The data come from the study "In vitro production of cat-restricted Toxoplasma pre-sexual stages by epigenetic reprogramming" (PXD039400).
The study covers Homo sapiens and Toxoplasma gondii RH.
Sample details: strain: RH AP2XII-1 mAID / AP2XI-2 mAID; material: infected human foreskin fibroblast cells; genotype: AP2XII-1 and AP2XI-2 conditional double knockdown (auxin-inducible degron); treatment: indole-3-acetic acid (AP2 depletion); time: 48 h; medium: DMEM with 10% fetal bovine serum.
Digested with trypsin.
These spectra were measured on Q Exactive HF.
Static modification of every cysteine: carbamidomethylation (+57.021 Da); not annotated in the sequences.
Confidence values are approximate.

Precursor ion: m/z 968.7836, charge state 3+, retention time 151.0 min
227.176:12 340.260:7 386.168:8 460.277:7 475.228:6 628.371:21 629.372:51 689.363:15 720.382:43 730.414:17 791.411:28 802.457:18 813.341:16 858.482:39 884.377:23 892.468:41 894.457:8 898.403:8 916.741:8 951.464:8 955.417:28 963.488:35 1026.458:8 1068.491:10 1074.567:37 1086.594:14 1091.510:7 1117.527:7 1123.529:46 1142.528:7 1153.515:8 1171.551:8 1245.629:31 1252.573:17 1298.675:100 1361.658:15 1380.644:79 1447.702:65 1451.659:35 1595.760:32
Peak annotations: 1380.644 y14; 1123.529 y11; 720.382 y7; 892.468 y9; 1451.659 y15; 963.488 y10; 791.411 y8; 884.377 b11; 1252.573 y12; 813.341 b10; 386.168 b5
Interpretation: GDAAAPGASDAQGEAALAGAECATAGFNGGLR (confidence 90%)
PTMs: only the fixed ones
Mass error: +6.4 ppm
Explained intensity: 38%
Cleavages seen: 11 of 31
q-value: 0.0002
Protein's organism: Toxoplasma gondii